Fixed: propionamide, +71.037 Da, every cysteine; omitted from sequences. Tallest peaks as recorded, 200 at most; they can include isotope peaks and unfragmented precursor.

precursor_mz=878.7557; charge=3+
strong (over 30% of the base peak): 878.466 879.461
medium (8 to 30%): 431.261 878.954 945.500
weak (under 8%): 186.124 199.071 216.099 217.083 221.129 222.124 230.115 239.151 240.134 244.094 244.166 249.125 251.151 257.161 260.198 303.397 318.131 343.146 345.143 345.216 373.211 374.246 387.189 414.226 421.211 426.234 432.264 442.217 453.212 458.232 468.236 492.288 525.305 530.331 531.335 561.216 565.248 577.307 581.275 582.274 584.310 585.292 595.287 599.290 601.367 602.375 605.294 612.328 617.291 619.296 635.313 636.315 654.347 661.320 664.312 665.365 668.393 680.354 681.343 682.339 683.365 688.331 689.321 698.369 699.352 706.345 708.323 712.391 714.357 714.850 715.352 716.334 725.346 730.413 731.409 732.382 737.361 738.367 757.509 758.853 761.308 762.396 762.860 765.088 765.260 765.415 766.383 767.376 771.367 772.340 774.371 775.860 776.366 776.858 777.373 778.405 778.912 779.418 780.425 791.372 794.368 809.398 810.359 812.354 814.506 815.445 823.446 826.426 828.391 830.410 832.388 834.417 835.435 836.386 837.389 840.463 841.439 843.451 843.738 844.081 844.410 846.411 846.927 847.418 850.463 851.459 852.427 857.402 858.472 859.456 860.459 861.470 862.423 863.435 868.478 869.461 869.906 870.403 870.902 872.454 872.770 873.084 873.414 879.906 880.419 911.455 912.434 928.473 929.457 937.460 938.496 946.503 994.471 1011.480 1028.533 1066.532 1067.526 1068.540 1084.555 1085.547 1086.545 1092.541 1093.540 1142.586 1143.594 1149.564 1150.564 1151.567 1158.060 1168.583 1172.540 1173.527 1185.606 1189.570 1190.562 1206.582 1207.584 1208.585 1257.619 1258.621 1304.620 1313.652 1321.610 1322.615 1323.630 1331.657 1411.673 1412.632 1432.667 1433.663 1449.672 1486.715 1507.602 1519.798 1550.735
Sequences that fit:
1) QKPMNVGLSETQN[+0.9840]GGM[+15.9949]SQEAVGNIK [0.99]
Modified residues: deamidation on N13 and oxidation on M16
Molecular formula: C107H180N32O41S2
Error: +1.0 ppm
Bond coverage: 18 of 24
What each peak is: 199.07 (int SE-H2O) | 216.10 (int SQ) | 217.08 (int SE) | 230.12 (int TQ) | 239.15 (b2-H2O+) | 240.13 (b2-NH3+) | 244.09 (int QN[+0.9840]) | 257.16 (b2+) | 260.20 (y2+) | 318.13 (int SET) | 343.15 (int PMN) | 345.14 (int TQN[+0.9840]) | 374.25 (y3+) | 387.19 (int GLSE) | 426.23 (b8-NH3++) | 431.26 (y4+) | 432.26 (y4+ M+1) | 442.22 (int PMNV) | 468.24 (b4-NH3+) | 530.33 (y5+) | 531.34 (y5+ M+1) | 582.27 (b5-NH3+) | 595.29 (y12-NH3++) | 599.29 (b5+) | 601.37 (y6+) | 602.38 (y6+ M+1) | 661.32 (y13++) | 680.35 (b6-H2O+) | 681.34 (b6-NH3+) | 698.37 (b6+) | 706.35 (b13-NH3++) | 712.39 (y7-H2O+) | 714.85 (b13++) | 715.35 (b13++ M+1) | 716.33 (y14-H2O++) | 725.35 (y14++) | 730.41 (y7+) | 731.41 (y7+ M+1) | 738.37 (b7-NH3+) | 762.86 (b15-H2O++) | 775.86 (y15++) | 776.37 (y15++ M+1) | 836.39 (b16-H2O++) | 840.46 (y8-H2O+) | 841.44 (y8-NH3+) | 850.46 (b8-H2O+) | 851.46 (b8-NH3+) | 858.47 (y8+) | 868.48 (b8+) | 872.77 (precursor-H2O+++) | 873.08 (precursor-NH3+++) | 873.41 (precursor-NH3+++ M+1) | 928.47 (y9-NH3+) | 938.50 (b9-NH3+) | 945.50 (y9+) | 946.50 (y9+ M+1) | 1066.53 (b10-H2O+) | 1067.53 (b10-NH3+) | 1084.56 (b10+) | 1092.54 (y10+) | 1093.54 (y10+ M+1) | 1142.59 (y12-CH4SO+) | 1143.59 (y12-CH4SO+ M+1) | 1149.56 (y11+) | 1150.56 (y11+ M+1) | 1151.57 (y11+ M+2) | 1168.58 (b11-NH3+) | 1185.61 (b11+) | 1189.57 (y23++) | 1206.58 (y12+) | 1207.58 (y12+ M+1) | 1208.59 (y12+ M+2) | 1257.62 (y13-CH4SO+) | 1258.62 (y13-CH4SO+ M+1) | 1313.65 (b12+) | 1321.61 (y13+) | 1322.62 (y13+ M+1) | 1411.67 (b13-NH3+) | 1432.67 (y14-NH3+) | 1433.66 (y14-NH3+ M+1) | 1449.67 (y14+) | 1486.72 (y15-CH4SO+) | 1550.74 (y15+)

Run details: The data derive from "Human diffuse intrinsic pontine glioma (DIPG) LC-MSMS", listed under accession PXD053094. Sample origin: Homo sapiens. Sample conditions: material: anti-Flag immunoprecipitate from whole-cell lysate; extract: Flag affinity pull-down, SDS-PAGE gel bands. Peptides were produced with trypsin as the protease. Acquired on Q Exactive HF with HCD.